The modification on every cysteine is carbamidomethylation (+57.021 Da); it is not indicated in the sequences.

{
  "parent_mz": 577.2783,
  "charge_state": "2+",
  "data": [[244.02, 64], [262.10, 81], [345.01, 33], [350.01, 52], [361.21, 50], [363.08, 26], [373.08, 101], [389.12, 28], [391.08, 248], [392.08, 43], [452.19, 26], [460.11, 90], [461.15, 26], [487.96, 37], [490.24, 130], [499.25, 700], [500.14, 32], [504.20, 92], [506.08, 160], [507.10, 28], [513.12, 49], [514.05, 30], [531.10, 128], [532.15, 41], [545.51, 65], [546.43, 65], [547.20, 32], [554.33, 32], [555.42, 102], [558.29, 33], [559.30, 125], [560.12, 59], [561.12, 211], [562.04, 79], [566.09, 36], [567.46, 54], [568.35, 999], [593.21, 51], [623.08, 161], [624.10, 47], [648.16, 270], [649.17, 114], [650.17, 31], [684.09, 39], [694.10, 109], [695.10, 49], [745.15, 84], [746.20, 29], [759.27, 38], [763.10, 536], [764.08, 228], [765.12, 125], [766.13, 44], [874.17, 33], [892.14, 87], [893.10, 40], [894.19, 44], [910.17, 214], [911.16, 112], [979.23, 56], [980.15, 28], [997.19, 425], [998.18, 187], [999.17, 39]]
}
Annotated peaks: y2 (262.10); y4 (504.20); y5 (561.12); y6 (648.16); y7 (763.10); y8 (910.17); y9 (997.19); y9++ (499.25); b5 (506.08); b6 (593.21); b9 (892.14); b5-H2O (487.96); b9-H2O (874.17); a4 (363.08); b4-H2O or y3-H2O (373.08); y3 or b4 (391.08); b8-H2O or y7-H2O (745.15); precursor-H2O++ (568.35); b5 isotope (507.10); y5 isotope (562.04); y6 isotope (649.17); y7 isotope (764.08); b9 isotope (893.10); y8 isotope (911.16); y9 isotope (998.18)
Proposed peptides:
  GVSFDSGIESR	0.99
Chemical formula: C48H76N14O19; Intensity explained: 69%; Bond coverage: 7 of 10; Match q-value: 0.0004; Residues whose order the peaks leave open: G1-V2, I8-E9, S10-R11

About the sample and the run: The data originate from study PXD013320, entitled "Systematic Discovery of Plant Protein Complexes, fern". In terms of species, the sample is from Ceratopteris richardii. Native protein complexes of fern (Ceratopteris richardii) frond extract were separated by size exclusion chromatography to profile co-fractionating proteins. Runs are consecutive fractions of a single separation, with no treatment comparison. The sample: run type: fraction series; material: frond extract; extract: native extract, size exclusion chromatography. Enzyme used for proteolysis: trypsin. MS/MS acquired on Orbitrap Fusion. The fragment scans are low resolution (about ±0.5 m/z).